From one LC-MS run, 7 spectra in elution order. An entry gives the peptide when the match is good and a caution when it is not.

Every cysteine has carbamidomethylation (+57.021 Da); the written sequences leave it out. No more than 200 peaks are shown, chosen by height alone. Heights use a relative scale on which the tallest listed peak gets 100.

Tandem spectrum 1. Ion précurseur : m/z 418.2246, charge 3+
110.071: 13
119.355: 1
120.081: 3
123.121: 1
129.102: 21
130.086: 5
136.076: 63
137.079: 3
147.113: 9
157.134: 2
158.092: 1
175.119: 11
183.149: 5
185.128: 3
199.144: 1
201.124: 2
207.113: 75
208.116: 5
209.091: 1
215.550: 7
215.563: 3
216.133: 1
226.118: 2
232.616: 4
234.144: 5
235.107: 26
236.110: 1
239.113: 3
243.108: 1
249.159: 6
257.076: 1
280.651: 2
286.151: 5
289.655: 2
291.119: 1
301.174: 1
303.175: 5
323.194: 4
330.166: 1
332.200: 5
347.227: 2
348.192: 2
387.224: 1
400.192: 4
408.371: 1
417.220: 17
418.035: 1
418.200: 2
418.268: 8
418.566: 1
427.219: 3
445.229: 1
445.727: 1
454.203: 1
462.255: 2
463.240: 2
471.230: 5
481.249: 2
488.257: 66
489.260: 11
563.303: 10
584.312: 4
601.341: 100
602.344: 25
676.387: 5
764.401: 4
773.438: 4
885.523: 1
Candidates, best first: unidentified

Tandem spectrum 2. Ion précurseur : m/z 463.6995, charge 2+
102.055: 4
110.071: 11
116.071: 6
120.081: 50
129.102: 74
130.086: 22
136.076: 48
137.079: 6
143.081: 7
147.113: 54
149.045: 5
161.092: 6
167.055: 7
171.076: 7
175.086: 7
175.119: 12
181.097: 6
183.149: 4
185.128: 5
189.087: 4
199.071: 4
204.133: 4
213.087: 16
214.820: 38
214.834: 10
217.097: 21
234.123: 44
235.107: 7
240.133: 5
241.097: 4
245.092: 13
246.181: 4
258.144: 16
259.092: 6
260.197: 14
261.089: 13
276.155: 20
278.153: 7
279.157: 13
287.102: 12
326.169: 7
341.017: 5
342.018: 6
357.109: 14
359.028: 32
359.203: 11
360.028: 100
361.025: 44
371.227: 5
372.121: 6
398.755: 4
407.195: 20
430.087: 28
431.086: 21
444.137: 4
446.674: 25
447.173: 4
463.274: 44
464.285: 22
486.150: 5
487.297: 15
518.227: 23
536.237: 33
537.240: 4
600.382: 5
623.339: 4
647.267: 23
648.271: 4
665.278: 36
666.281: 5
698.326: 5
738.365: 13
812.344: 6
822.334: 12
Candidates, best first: {"NFEEMEK": "confident"}
Elemental formula: C39H59N9O15S
Fragment matches:
| m/z | ion |
|---|---|
| 102.055 | imm. E |
| 120.081 | imm. F |
| 129.102 | y1-H2O |
| 130.086 | y1-NH3 |
| 147.113 | y1 |
| 234.123 | a2 |
| 245.092 | b2-NH3 |
| 258.144 | y2-H2O |
| 276.155 | y2 |
| 407.195 | y3 |
| 518.227 | y4-H2O |
| 536.237 | y4 |
| 537.240 | y4 isotope |
| 647.267 | y5-H2O |
| 648.271 | y5-H2O isotope |
| 665.278 | y5 |
| 666.281 | y5 isotope |
| 812.344 | y6 |

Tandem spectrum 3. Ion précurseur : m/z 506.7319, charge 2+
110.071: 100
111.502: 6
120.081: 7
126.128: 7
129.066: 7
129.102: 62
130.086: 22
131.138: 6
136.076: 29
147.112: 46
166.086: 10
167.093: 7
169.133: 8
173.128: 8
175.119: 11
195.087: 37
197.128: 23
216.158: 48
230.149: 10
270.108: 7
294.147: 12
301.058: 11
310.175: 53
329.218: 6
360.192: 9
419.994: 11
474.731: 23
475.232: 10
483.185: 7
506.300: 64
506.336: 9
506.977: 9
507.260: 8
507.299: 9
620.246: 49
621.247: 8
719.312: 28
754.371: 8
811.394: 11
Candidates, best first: {"HGYFDVM[+15.9949]K": "leaning"}
Fragment matches:
| m/z | ion |
|---|---|
| 110.071 | imm. H |
| 120.081 | imm. F |
| 129.102 | y1-H2O |
| 130.086 | y1-NH3 |
| 136.076 | imm. Y |
| 147.112 | y1 |
| 167.093 | a2 |
| 195.087 | b2 |
| 230.149 | y2-CH4SO |
| 294.147 | y2 |
| 329.218 | y3-CH4SO |
| 474.731 | precursor-CH4SO 2+ |
| 475.232 | precursor-CH4SO 2+ isotope |
| 483.185 | int. GYFD |
| 620.246 | b5 |
| 621.247 | b5 isotope |
| 719.312 | b6 |
| 754.371 | y6-CH4SO |
| 811.394 | y7-CH4SO |

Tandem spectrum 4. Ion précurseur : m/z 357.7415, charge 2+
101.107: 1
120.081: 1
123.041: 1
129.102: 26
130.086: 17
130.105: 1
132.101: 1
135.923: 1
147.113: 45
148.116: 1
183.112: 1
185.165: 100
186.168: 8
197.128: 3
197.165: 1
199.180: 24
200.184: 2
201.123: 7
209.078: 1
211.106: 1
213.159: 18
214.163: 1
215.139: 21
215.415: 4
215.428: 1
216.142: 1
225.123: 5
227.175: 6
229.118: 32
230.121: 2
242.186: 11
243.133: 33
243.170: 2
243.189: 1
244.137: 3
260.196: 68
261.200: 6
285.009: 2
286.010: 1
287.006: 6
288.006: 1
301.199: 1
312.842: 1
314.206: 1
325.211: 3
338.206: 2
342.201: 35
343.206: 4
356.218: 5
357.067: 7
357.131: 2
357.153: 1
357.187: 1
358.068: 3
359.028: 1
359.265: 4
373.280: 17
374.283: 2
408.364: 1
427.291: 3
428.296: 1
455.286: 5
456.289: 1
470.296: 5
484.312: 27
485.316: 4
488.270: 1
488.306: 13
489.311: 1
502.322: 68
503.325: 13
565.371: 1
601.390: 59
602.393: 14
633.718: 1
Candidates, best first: unassigned

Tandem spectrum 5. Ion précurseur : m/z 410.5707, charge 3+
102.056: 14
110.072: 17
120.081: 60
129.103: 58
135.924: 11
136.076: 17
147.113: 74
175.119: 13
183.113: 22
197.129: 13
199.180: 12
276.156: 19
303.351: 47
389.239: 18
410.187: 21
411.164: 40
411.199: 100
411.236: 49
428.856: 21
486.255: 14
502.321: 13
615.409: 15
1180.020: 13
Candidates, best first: {"KEDIELILEK": "confident"}
Elemental formula: C55H96N12O19
Fragment matches:
| m/z | ion |
|---|---|
| 102.056 | imm. E |
| 129.103 | y1-H2O |
| 147.113 | y1 |
| 276.156 | y2 |
| 389.239 | y3 |
| 486.255 | b4 |
| 502.321 | y4 |
| 615.409 | y5 |

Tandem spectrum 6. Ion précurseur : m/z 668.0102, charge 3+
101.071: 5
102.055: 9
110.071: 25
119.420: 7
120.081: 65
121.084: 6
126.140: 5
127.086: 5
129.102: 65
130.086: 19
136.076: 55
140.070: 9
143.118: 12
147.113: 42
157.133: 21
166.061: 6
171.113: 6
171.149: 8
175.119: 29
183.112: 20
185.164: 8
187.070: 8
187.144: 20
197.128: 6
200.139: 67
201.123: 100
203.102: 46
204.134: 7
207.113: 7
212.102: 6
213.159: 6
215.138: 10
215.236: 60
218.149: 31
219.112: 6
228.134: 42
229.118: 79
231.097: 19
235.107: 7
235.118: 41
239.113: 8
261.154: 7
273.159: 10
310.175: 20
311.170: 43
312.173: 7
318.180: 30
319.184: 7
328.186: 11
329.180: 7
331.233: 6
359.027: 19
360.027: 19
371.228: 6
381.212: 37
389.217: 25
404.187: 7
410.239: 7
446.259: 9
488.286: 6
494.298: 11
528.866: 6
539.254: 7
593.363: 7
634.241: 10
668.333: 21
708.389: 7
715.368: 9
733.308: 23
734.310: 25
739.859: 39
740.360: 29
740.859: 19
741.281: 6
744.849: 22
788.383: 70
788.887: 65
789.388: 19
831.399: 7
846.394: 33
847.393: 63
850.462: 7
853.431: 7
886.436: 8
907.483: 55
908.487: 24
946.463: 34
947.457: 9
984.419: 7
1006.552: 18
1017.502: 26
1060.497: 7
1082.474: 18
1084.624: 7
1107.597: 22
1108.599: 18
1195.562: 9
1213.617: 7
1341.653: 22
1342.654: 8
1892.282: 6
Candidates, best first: {"VEVVPHEDFDEIVIYAK": "confident"}
Elemental formula: C93H140N20O29
Fragment matches:
| m/z | ion |
|---|---|
| 102.055 | imm. E |
| 110.071 | imm. H |
| 120.081 | imm. F |
| 121.084 | imm. F isotope |
| 129.102 | y1-H2O |
| 130.086 | y1-NH3 |
| 136.076 | imm. Y |
| 147.113 | y1 |
| 200.139 | y2-H2O |
| 201.123 | a2 |
| 218.149 | y2 |
| 229.118 | b2 |
| 310.175 | b3-H2O |
| 328.186 | b3 |
| 381.212 | y3 |
| 494.298 | y4 |
| 593.363 | y5 |
| 739.859 | y12 2+ |
| 740.360 | y12 2+ isotope |
| 740.859 | y12 2+ 2nd isotope |
| 741.281 | int. PHEDFD |
| 788.383 | y13 2+ |
| 788.887 | y13 2+ isotope |
| 789.388 | y13 2+ 2nd isotope |
| 1341.653 | y11 |
| 1342.654 | y11 isotope |

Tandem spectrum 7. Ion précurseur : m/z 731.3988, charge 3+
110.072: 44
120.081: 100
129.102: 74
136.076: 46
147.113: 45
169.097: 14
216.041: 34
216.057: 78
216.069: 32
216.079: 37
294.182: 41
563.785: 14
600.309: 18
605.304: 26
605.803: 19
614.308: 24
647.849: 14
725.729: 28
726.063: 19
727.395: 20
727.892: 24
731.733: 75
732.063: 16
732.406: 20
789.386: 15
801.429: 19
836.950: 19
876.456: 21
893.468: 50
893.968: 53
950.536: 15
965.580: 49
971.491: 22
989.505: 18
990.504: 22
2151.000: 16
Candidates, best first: {"FIQRDEVTHTLLFANIFK": "fairly confident"}
Elemental formula: C103H158N26O27
Fragment matches:
| m/z | ion |
|---|---|
| 110.072 | imm. H |
| 120.081 | imm. F |
| 129.102 | y1-H2O |
| 147.113 | y1 |
| 294.182 | y2 |
| 563.785 | b9 2+ |
| 605.304 | b10-H2O 2+ |
| 605.803 | b10-H2O 2+ isotope |
| 614.308 | b10 2+ |
| 725.729 | precursor-NH3 3+ |
| 726.063 | precursor-NH3 3+ isotope |
| 727.395 | b12 2+ |
| 727.892 | b12 2+ isotope |
| 789.386 | b6 |
| 893.468 | b15 2+ |
| 893.968 | b15 2+ isotope |
| 965.580 | y8 |
| 971.491 | b8-H2O |
| 989.505 | b8 |

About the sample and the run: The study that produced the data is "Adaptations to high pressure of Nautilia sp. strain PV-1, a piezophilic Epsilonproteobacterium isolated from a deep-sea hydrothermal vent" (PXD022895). Organism(s): Nautilia sp. PV-1. Sample conditions: strain: PV-1; material: cells; genome: NZ_CP026530. Digestion was done with trypsin. The spectra were recorded on Q Exactive HF.